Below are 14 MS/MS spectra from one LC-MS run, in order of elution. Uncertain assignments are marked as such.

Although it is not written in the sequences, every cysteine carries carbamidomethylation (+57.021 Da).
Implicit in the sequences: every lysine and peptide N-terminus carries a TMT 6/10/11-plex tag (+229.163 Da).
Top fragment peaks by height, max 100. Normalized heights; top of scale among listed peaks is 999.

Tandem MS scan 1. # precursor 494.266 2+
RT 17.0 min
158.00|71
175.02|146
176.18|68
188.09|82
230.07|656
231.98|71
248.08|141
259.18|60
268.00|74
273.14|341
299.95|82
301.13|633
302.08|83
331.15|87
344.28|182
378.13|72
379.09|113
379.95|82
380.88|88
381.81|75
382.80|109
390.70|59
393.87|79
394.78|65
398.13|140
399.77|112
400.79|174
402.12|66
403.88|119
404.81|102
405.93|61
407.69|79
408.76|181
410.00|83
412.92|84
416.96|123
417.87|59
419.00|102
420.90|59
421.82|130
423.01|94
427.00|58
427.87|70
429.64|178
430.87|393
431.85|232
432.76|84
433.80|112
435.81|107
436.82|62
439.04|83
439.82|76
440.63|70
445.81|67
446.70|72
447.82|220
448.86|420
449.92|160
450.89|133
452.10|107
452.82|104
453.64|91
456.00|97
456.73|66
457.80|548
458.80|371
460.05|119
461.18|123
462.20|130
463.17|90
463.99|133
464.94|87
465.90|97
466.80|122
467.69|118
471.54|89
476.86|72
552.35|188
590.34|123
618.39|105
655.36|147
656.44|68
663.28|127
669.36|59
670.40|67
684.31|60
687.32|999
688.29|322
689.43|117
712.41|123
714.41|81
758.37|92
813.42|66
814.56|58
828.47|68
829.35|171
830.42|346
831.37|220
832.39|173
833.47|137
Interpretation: APPGCTR (30%)
Ion assignments: y1-NH3 = 158.00, y1 = 175.02, a1 = 273.14, b1 = 301.13, y6^2 = 344.28, b2 = 398.13, b4 = 552.35, y5 = 590.34, y6-H2O = 669.36, a5 = 684.31, y6 = 687.32, y6+i = 688.29, b5 = 712.41, b6 = 813.42

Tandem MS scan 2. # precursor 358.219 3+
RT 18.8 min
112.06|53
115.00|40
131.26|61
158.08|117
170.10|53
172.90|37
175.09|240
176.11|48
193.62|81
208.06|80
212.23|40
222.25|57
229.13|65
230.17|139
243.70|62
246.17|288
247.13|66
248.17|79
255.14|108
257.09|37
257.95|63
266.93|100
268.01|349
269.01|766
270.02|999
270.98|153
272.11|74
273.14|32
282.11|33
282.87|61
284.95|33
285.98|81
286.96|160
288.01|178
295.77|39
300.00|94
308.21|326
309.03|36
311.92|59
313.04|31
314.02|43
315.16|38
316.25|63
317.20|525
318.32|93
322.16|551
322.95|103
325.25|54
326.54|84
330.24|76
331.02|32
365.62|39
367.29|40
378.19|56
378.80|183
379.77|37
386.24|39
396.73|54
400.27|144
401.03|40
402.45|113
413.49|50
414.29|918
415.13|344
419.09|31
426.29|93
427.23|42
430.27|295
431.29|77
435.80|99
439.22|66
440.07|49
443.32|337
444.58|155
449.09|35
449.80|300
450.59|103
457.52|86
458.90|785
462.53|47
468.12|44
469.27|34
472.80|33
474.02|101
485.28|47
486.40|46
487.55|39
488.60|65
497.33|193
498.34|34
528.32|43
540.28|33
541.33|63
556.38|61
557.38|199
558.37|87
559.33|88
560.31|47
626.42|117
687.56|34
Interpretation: RGAEIAAR (95%)
Ion assignments: y1-NH3 = 158.08, y1 = 175.09, b1^2 = 193.62, y2 = 246.17, y3 = 317.20, b4^2 = 322.16, b5^2 = 378.80, b1 = 386.24, b6^2 = 414.29, b2-NH3 = 426.29, y4 = 430.27, y4+i = 431.29, b2 = 443.32, b7^2 = 449.80, b3-NH3 = 497.33, b3-NH3+i = 498.34, y5 = 559.33

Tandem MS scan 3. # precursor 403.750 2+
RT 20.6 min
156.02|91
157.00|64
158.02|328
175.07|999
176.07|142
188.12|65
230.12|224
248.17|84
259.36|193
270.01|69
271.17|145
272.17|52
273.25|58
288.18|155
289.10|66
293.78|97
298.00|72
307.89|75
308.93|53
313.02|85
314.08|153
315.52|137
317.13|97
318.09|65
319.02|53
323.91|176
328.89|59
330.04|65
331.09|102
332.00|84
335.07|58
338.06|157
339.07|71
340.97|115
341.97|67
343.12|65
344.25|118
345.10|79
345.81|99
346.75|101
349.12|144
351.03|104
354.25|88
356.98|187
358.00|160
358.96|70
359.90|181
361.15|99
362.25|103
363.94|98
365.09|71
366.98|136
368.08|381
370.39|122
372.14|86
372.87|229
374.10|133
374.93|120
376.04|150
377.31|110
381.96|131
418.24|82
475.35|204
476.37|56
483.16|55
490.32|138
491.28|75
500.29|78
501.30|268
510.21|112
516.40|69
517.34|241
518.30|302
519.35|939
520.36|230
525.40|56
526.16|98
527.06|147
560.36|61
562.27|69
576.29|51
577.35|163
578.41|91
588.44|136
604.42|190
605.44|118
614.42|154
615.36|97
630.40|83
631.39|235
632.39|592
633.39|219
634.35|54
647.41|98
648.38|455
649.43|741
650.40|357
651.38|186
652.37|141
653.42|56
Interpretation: unknown

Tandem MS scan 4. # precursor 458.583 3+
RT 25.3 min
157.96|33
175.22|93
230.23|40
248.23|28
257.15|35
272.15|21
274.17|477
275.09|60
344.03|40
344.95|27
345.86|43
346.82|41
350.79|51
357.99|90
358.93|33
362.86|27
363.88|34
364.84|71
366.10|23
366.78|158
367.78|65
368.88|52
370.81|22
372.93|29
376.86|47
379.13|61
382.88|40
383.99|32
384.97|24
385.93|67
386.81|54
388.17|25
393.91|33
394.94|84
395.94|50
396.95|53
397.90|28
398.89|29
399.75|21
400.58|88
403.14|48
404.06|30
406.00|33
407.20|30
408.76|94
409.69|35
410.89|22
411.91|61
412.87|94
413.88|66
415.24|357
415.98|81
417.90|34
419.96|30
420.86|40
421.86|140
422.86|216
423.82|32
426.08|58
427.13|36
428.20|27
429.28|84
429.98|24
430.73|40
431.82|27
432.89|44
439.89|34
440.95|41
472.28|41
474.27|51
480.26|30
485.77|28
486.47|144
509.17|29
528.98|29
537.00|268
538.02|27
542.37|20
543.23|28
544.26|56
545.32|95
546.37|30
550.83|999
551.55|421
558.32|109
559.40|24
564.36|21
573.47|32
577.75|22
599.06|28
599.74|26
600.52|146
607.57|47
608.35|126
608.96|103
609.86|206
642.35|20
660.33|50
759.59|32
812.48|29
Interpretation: QAERDAAEVR (98%)
Ion assignments: y1 = 175.22, y2 = 274.17, b4^2 = 357.99, y7^2 = 408.76, b5^2 = 415.24, b2 = 429.28, y4 = 474.27, b7^2 = 486.47, y5 = 545.32, y5+i = 546.37, b8^2 = 550.83, b3 = 558.32, b3+i = 559.40, b9^2 = 600.52, y6 = 660.33

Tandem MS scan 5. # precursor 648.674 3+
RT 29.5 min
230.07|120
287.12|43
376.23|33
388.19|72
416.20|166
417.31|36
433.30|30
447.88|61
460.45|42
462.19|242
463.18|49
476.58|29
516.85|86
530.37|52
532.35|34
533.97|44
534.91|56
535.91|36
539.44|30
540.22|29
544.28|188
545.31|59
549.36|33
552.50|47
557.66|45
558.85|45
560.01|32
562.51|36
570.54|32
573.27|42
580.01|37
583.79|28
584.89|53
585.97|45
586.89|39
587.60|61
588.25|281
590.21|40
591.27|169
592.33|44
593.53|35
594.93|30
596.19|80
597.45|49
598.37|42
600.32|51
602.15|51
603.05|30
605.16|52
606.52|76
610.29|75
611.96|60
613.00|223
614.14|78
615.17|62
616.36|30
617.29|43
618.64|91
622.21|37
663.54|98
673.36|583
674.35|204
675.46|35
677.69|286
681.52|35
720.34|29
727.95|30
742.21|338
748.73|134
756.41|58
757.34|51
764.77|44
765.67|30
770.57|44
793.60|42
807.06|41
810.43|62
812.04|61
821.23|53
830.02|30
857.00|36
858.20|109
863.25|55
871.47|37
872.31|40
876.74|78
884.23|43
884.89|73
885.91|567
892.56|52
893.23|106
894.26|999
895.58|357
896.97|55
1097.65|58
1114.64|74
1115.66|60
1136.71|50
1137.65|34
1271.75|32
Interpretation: GEQEPPKEEGTER (99%)
Ion assignments: b2 = 416.20, b2+i = 417.31, y4 = 462.19, y4+i = 463.18, b3 = 544.28, b3+i = 545.31, y5-H2O = 573.27, y8^2 = 588.25, y5 = 591.27, y5+i = 592.33, b7^2 = 613.00, b4 = 673.36, b4+i = 674.35, b8^2 = 677.69, y6 = 720.34, b9^2 = 742.21, b12^2 = 885.91, y9 = 1271.75

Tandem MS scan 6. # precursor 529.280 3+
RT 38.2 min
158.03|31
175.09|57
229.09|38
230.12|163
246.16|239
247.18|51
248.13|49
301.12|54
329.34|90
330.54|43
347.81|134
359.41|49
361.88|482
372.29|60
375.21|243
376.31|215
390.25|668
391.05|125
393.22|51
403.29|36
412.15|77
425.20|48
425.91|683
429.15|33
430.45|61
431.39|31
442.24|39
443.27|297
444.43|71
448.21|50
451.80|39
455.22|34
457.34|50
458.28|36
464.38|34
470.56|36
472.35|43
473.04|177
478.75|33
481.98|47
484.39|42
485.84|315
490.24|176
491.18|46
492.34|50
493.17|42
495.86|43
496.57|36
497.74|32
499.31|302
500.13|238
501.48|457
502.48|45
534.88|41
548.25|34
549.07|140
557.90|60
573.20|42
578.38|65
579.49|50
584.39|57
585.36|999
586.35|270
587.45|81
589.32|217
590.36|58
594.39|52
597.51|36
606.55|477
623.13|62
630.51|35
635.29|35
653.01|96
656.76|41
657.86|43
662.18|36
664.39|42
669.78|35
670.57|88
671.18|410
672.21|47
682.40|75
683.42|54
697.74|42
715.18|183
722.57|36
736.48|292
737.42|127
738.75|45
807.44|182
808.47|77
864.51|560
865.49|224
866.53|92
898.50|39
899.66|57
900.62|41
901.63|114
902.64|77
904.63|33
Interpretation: AAAAAHGAFVDEAR (98%)
Ion assignments: y1 = 175.09, y2 = 246.16, b6^2 = 361.88, b2 = 372.29, y3 = 375.21, b7^2 = 390.25, b8^2 = 425.91, b3 = 443.27, b3+i = 444.43, y4 = 490.24, y4+i = 491.18, b9^2 = 499.31, y9^2 = 501.48, b10^2 = 549.07, b5 = 585.36, b5+i = 586.35, y5 = 589.32, y5+i = 590.36, b11^2 = 606.55, b12^2 = 671.18, y6 = 736.48, y6+i = 737.42, y7 = 807.44, y7+i = 808.47, y8 = 864.51, y8+i = 865.49

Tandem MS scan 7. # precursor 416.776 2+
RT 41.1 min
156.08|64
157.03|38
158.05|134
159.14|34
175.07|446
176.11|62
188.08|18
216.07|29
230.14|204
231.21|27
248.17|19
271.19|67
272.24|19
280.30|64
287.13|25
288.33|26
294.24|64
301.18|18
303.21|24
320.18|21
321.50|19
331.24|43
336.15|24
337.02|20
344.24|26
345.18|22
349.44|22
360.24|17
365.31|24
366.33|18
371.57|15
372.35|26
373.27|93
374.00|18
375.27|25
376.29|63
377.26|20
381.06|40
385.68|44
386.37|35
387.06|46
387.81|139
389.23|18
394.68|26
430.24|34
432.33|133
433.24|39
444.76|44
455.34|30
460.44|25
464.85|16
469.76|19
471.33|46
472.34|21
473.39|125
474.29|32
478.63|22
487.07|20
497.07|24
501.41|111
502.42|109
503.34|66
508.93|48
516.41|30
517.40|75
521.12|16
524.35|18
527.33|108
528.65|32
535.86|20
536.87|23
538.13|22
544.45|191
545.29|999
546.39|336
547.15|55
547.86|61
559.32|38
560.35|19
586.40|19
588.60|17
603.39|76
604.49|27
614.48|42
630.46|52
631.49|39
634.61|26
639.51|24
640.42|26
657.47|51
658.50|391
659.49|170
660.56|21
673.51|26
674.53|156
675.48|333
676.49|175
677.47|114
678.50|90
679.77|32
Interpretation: unidentified

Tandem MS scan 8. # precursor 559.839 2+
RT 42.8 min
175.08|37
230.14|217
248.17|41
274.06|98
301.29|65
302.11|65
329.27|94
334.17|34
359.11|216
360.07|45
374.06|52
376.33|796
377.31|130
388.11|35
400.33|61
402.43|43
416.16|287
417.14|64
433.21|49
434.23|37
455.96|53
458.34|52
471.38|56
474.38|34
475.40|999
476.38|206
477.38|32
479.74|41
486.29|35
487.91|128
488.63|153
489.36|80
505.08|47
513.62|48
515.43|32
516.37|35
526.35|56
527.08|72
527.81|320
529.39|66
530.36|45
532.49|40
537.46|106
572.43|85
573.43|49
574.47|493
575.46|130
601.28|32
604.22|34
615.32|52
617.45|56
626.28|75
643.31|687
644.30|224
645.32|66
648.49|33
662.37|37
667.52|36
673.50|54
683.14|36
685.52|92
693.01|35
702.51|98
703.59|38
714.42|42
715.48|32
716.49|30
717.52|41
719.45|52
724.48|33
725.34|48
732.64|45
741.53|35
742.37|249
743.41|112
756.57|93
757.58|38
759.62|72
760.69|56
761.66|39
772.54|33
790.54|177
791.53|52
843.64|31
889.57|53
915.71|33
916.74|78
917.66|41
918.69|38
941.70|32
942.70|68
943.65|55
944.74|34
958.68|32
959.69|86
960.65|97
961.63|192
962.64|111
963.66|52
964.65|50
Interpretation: VAATLASTR (90%)
Ion assignments: y1 = 175.08, a1 = 301.29, b1 = 329.27, b2 = 400.33, b3 = 471.38, y5-H2O = 529.39, b4 = 572.43, y6 = 648.49, b5-H2O = 667.52, b5 = 685.52, y7-NH3 = 702.51, y7-NH3+i = 703.59, y7 = 719.45, b6 = 756.57, b6+i = 757.58, y8-H2O = 772.54, y8 = 790.54, y8+i = 791.53, b7 = 843.64

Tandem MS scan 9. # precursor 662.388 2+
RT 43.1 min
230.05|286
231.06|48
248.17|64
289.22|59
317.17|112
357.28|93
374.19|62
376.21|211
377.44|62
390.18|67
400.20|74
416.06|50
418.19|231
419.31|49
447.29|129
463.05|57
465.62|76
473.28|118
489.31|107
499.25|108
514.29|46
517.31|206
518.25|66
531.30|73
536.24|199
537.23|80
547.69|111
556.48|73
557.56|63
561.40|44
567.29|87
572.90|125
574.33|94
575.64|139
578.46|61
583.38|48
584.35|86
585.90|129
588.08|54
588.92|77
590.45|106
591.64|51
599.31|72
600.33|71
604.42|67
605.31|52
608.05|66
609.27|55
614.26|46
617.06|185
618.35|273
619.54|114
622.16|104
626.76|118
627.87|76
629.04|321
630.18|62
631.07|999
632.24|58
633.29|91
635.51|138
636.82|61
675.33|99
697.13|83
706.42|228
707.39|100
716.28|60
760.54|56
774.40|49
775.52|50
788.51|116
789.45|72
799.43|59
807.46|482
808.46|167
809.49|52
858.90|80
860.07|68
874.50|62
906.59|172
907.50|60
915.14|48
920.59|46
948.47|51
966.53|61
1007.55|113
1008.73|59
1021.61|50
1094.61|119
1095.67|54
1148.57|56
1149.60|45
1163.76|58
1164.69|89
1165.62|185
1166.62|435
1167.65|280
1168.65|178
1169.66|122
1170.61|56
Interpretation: STVTGLCK (95%)
Ion assignments: a1 = 289.22, b1 = 317.17, y1 = 376.21, a2 = 390.18, b2-H2O = 400.20, b2 = 418.19, b2+i = 419.31, a3 = 489.31, b3-H2O = 499.25, b3 = 517.31, y2 = 536.24, y2+i = 537.23, b4 = 618.35, b4+i = 619.54, b5 = 675.33, y4 = 706.42, y4+i = 707.39, b6 = 788.51, y5 = 807.46, y5+i = 808.46, y6 = 906.59, y6+i = 907.50, b7 = 948.47, y7 = 1007.55, y7+i = 1008.73

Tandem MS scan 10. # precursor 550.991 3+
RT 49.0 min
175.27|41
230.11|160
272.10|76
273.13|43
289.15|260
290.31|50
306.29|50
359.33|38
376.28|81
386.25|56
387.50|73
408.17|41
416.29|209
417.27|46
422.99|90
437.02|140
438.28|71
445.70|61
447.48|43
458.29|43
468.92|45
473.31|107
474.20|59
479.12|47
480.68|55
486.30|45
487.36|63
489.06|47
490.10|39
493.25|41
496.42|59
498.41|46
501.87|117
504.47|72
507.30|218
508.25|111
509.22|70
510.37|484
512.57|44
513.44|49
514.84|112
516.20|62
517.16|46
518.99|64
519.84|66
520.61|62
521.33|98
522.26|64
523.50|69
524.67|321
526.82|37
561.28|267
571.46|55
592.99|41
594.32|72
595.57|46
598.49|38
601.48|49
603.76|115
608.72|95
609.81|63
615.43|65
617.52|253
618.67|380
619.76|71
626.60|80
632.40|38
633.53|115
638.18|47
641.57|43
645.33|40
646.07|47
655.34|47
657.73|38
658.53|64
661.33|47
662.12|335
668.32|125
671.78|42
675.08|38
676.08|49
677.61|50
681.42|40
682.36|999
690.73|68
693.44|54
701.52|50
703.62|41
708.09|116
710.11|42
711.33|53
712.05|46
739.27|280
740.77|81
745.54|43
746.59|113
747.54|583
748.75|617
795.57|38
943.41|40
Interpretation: ADKVFTLENR (85%)
Ion assignments: y2 = 289.15, b2 = 416.29, b2+i = 417.27, b4^2 = 437.02, b5^2 = 510.37, b6^2 = 561.28, b7^2 = 617.52, y8^2 = 618.67, y5 = 632.40, b8^2 = 682.36, b9^2 = 739.27, a3 = 745.54

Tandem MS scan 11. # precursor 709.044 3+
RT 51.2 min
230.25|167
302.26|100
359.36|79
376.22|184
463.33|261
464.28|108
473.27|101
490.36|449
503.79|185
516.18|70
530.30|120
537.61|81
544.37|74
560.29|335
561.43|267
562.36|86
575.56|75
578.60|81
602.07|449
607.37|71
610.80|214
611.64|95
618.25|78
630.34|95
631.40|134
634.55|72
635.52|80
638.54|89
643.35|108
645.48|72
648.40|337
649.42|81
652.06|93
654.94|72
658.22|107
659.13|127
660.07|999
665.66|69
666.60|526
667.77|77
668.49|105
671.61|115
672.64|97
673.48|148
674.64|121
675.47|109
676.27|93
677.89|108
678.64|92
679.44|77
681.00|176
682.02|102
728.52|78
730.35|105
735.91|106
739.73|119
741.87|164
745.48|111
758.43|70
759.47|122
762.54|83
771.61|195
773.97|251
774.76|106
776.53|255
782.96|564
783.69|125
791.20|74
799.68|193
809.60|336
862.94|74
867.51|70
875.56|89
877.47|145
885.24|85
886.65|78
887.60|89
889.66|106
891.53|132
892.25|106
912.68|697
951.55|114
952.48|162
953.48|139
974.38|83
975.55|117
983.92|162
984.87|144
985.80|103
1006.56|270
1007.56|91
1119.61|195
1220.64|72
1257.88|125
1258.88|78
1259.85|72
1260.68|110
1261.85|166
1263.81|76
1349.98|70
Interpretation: no confident match

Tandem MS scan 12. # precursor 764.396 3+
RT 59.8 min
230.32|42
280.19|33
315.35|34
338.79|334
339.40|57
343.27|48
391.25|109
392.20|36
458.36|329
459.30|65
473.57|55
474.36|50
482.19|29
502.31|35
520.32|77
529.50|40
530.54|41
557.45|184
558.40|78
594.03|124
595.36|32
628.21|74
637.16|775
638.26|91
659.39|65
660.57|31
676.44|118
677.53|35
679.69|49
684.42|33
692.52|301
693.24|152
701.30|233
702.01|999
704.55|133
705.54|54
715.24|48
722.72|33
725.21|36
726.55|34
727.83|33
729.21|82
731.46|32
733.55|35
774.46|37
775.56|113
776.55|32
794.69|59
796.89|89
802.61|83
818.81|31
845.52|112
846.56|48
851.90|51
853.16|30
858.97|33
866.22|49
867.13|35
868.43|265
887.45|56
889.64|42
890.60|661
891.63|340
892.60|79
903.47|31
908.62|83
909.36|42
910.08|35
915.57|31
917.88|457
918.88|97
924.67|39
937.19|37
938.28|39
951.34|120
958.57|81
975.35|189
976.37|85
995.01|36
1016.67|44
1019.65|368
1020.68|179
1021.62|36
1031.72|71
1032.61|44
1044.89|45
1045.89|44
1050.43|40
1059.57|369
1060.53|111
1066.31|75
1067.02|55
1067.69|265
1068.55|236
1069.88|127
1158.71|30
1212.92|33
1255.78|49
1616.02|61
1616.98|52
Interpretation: LDVFADEPVTIADRESER (99%)
Ion assignments: a1 = 315.35, y5^2 = 338.79, b1 = 343.27, y3 = 391.25, y3+i = 392.20, b2 = 458.36, b2+i = 459.30, y4-H2O = 502.31, y4 = 520.32, a3 = 529.50, b3 = 557.45, b3+i = 558.40, y11^2 = 637.16, y5 = 676.44, y5+i = 677.53, y12-H2O^2 = 692.52, y12^2 = 701.30, b4 = 704.55, b4+i = 705.54, y6-NH3 = 774.46, b5 = 775.56, b5+i = 776.55, y14^2 = 794.69, y7-NH3 = 845.52, y7-NH3+i = 846.56, b6 = 890.60, b6+i = 891.63, y16-H2O^2 = 908.62, y16^2 = 917.88, b15^2 = 951.34, y8-NH3 = 958.57, y17^2 = 975.35, b7 = 1019.65, b7+i = 1020.68, y10-NH3 = 1158.71, b13 = 1616.02, b13+i = 1616.98

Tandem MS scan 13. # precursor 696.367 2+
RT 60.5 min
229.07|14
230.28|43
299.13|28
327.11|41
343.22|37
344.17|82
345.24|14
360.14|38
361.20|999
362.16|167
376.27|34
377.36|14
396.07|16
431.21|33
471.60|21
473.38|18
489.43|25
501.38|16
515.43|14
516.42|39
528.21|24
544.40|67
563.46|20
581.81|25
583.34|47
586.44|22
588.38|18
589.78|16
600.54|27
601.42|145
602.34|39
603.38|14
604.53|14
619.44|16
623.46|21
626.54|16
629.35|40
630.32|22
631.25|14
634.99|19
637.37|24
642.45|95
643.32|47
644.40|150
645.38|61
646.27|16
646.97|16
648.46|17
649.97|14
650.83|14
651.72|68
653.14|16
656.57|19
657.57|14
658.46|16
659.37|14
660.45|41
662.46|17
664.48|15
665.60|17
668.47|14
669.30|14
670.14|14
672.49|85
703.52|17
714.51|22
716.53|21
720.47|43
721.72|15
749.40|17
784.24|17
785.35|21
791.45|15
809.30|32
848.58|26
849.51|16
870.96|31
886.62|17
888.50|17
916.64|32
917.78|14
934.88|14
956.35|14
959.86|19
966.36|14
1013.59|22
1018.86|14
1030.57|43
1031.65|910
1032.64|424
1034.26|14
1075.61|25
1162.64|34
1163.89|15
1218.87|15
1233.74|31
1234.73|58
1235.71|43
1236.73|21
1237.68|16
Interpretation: SGGLGAPFDWR (98%)
Ion assignments: y2-H2O = 343.22, y2-NH3 = 344.17, y2 = 361.20, y2+i = 362.16, b3 = 431.21, a4 = 516.42, b4 = 544.40, b5-H2O = 583.34, b5 = 601.42, b5+i = 602.34, y4 = 623.46, a6 = 644.40, b6 = 672.49, y5 = 720.47, y7 = 848.58, y7+i = 849.51, b8 = 916.64, b8+i = 917.78, b9-H2O = 1013.59, b9 = 1031.65, b9+i = 1032.64, y10 = 1075.61

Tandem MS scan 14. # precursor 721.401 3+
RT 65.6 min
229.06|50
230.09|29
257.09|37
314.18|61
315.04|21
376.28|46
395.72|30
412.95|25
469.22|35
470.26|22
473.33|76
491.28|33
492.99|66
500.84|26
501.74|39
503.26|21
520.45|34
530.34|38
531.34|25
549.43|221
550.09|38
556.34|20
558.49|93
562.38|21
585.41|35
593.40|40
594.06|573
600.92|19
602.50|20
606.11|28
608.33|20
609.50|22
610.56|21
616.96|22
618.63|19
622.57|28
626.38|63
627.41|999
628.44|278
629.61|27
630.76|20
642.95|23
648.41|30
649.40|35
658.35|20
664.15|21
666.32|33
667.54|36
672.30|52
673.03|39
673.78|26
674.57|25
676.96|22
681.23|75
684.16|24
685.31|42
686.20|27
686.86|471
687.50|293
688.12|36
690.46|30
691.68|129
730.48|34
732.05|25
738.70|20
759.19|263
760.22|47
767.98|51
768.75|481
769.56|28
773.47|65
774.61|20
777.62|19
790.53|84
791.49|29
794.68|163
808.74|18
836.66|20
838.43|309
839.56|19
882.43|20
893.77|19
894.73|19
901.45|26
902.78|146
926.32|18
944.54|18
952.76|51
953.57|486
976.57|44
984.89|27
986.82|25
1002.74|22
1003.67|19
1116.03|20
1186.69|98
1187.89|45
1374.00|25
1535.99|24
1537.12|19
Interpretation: TVEDVGATLAWYPGPK (99%)
Ion assignments: y1 = 376.28, y2 = 473.33, y3 = 530.34, b9-H2O^2 = 549.43, b9^2 = 558.49, b10^2 = 594.06, y4 = 627.41, y4+i = 628.44, b11^2 = 686.86, b12^2 = 768.75, y5 = 790.53, y5+i = 791.49, b7 = 901.45, y6 = 976.57, b10 = 1186.69, b10+i = 1187.89

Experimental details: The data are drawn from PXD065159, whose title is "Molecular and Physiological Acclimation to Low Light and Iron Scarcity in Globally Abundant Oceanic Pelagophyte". Sample from Pelagomonas calceolata. Conditions of this sample: strain: CCMP1756; material: cells; medium: Aquil synthetic seawater; mixed conditions: iron replete, deplete and resupply at high and low light, day and night, plus pooled reference; fraction: 4. The peptides come from proteins digested with trypsin. Spectra from LTQ Orbitrap Velos, fragmentation method CID. Fragment m/z values are accurate only to about 0.5.